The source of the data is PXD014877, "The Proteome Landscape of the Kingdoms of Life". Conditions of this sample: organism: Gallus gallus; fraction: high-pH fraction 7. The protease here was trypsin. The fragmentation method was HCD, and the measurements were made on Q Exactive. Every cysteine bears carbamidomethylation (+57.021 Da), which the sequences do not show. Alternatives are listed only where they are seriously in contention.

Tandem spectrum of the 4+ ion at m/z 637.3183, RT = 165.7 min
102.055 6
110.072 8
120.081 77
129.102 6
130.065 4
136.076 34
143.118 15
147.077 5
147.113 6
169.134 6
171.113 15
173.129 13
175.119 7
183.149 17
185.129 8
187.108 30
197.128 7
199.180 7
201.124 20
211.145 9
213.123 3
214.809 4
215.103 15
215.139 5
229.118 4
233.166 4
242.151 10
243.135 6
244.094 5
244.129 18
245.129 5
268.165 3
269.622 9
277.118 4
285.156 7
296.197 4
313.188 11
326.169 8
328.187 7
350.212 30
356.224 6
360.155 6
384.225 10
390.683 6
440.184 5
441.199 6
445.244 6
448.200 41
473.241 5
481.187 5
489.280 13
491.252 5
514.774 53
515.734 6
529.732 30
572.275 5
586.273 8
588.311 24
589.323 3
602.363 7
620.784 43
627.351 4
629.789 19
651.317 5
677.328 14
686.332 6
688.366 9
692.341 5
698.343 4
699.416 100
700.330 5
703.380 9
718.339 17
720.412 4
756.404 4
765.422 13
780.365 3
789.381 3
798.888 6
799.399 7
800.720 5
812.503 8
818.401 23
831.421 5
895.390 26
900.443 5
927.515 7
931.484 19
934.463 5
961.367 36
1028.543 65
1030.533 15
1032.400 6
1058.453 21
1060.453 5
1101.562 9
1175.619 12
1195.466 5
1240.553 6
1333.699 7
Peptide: HREDIEDYISLFPLDDTRPSK
Reliability: very strong
Modified residues: none
Error: -0.3 ppm
Explained intensity: 55%
Cleavages seen: 13 of 20
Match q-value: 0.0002
Protein: Mediator of RNA polymerase II transcription subunit 24 (MED24, Q5F3M0)
Species: Gallus gallus
Precursor neutral mass: 2545.244 Da
Matched peaks: {"102.055": "imm(E)", "110.072": "imm(H)", "120.081": "imm(F)", "129.102": "y1-H2O", "136.076": "imm(Y)", "147.113": "y1", "173.129": "IS-CO internal", "183.149": "PL-CO internal", "201.124": "IS internal", "211.145": "PL internal", "215.139": "IE-CO internal", "229.118": "DI internal", "243.135": "IE internal", "245.129": "FP internal", "269.622": "b4++", "313.188": "y3-H2O", "326.169": "PLD internal", "390.683": "b6++", "441.199": "PLDD internal", "445.244": "SLFP internal", "448.200": "b7++", "473.241": "FPLD internal", "514.774": "y9++", "529.732": "b8++", "586.273": "b9++", "588.311": "y10++", "620.784": "b10-H2O++", "629.789": "b10++", "651.317": "b5", "677.328": "b11-H2O++", "686.332": "b11++", "688.366": "y12++", "698.343": "PLDDTR internal", "703.380": "y6", "780.365": "b6", "800.720": "b20+++", "818.401": "y7", "895.390": "b7", "931.484": "y8", "1028.543": "y9", "1058.453": "b8", "1240.553": "b10-H2O"}